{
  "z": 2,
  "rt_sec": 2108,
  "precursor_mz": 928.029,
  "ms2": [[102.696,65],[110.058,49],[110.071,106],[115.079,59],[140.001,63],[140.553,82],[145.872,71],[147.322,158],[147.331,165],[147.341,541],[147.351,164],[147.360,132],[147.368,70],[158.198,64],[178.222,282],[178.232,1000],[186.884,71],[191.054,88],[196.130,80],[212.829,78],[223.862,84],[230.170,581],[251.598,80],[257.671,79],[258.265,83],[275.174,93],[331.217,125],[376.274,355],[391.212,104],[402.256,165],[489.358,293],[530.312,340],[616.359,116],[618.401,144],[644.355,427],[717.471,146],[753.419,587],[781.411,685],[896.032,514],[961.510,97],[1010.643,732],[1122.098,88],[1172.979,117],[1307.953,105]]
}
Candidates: {"(+229.16)-TAQNHPM(+15.99)LVELK(+229.16)": "99%"}
Monoisotopic mass: 1854.0439 Da | Explained intensity: 56% | Cleavages seen: 9 of 11 | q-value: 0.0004 | Protein match: U6 snRNA-associated Sm-like protein LSm4 (Lsm4, A0A8I6APJ0) | Location: 8-19 | Protein's organism: Rattus norvegicus | Neutral mass: 1854.043 Da
Peak assignments: 1010.643: y7-CH4SO+, 781.411: b5+, 753.419: a5+, 230.170: intact tag, 896.032: precursor-CH4SO++, 644.355: b4+, 376.274: y1+, 530.312: b3+, 489.358: y2+, 402.256: b2+, 717.471: y4+, 618.401: y3+, 331.217: b1+, 616.359: a4+, 110.071: imm(H)

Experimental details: Species: Rattus norvegicus. Proteolytic enzyme: trypsin. Spectra were acquired by HCD fragmentation; the instrument was Q Exactive.